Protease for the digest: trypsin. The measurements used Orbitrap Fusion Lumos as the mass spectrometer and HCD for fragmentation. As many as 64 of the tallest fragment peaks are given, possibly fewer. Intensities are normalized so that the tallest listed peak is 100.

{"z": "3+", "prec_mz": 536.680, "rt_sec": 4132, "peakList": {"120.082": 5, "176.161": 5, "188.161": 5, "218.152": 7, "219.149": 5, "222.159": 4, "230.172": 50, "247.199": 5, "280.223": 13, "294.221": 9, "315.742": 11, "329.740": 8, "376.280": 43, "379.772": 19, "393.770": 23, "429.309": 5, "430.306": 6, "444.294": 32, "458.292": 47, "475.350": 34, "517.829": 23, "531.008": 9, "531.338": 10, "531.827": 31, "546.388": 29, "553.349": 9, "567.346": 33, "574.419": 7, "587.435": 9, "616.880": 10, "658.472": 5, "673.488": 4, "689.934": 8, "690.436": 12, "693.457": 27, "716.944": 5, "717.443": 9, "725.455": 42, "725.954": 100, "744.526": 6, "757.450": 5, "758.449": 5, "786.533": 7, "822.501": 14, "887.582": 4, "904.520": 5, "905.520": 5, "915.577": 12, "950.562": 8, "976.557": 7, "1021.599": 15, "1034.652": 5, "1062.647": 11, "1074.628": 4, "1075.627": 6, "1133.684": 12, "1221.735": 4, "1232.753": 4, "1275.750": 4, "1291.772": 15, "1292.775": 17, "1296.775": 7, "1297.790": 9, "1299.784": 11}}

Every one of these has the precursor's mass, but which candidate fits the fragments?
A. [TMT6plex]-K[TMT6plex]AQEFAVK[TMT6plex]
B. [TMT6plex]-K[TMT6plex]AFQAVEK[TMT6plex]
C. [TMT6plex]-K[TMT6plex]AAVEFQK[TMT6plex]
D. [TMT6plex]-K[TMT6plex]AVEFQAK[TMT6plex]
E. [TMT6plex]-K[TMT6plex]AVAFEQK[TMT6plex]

A, peptide [TMT6plex]-K[TMT6plex]AQEFAVK[TMT6plex]. Match counts for b and y ions: 21 for A, 9 for B, 9 for C, 9 for D and 9 for E.

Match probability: 0.99
Interpreted peaks:
- 120.082: F immonium
- 230.172: whole tag
- 294.221: b1++
- 329.740: b2++
- 376.280: y1+
- 393.770: b3++
- 458.292: b4++
- 475.350: y2+
- 531.008: p-NH3+++
- 531.338: p-NH3+++ 13C
- 531.827: b5++
- 546.388: y3+
- 567.346: b6++
- 587.435: b1+
- 616.880: b7++
- 658.472: b2+
- 693.457: y4+
- 786.533: b3+
- 822.501: y5+
- 887.582: a4+
- 915.577: b4+
- 950.562: y6+
- 1021.599: y7+
- 1034.652: a5+
- 1062.647: b5+
- 1133.684: b6+
- 1232.753: b7+